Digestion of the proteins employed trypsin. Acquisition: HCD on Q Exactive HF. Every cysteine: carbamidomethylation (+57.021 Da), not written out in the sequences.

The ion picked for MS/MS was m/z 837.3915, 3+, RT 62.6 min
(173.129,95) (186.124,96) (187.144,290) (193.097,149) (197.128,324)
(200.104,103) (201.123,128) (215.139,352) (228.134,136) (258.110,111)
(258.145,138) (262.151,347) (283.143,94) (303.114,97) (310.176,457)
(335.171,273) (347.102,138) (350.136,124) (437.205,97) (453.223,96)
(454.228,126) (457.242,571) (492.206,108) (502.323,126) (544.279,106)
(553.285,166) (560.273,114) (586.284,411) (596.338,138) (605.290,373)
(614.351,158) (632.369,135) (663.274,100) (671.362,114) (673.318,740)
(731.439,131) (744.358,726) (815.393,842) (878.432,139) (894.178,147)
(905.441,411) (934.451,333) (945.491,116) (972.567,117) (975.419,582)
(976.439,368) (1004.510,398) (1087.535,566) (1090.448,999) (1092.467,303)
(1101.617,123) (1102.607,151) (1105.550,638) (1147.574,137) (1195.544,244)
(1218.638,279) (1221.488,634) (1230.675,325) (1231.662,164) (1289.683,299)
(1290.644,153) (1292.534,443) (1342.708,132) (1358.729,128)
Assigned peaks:
mz,ion
310.176,y2 +YK
457.242,y3 +F
586.284,y4 +E
673.318,y5 +S
744.358,y6 +A
815.393,y7 +A
975.419,y8 +C
1090.448,y9 +D
1221.488,y10 +M
1292.534,y11 +A
200.104,b3 +AAG
492.206,b5 +YE
605.290,b6 +L
905.441,b9 +GKD
453.223,b9 2+
1004.510,b10 +V
1105.550,b11 +T
553.285,b11 2+
1218.638,b12 +L
1289.683,b13 +A
1087.535,b11-H2O
544.279,b11-H2O 2+
1092.467,b21-NH3 2+
173.129,internal VT-CO
186.124,internal GK
187.144,internal TL-CO
197.128,internal TL-H2O
201.123,internal VT
215.139,internal TL
303.114,internal CAA
347.102,internal DCA
350.136,internal GYE
Putative peptide: AAGYELGKDVTLAMDCAASEFYK
Confidence: 99%
Modified residues: only the fixed ones
Formula: C110H168N26O37S2
Calculated mass: 2509.1505 Da
Error: +0.9 ppm
Share of listed intensity explained: 69%
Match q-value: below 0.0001
Residues whose order the peaks leave open: A1-G3, Y4-E5, G7-D9, Y22-K23